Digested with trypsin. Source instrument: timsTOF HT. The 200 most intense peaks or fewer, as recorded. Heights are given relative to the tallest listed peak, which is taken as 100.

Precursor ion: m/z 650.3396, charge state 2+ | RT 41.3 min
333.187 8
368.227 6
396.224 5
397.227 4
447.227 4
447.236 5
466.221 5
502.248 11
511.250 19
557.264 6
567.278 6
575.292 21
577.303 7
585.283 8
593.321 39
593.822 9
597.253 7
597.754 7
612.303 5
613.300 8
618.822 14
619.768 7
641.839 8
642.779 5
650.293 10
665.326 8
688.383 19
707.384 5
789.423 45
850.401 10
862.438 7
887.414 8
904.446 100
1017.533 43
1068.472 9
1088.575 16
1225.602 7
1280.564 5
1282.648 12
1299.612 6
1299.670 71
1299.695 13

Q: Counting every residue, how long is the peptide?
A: Residue count: 12.

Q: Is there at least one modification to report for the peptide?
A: Yes, modified as follows: carbamidomethylation on the N-terminus.

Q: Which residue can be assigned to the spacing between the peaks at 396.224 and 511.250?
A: Gap 115.026: aspartate (D), residue mass 115.027.

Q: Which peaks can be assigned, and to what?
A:
- 904.446: y8
- 1299.670: prec
- 789.423: y7
- 1017.533: y9
- 593.321: y11^2
- 575.292: y5
- 511.250: b5
- 688.383: y6
- 1088.575: y10
- 593.822: y11^2 13C
- 333.187: y3
- 887.414: y8-17
- 368.227: a4
- 396.224: b4
- 707.384: b7-18
- 612.303: b6
- 447.227: y4

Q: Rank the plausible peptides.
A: [+57.0215]-GPAIDTIQNTGR - 85%

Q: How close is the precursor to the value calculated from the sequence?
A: Theory gives m/z 650.3362; the error is then +5.2 ppm.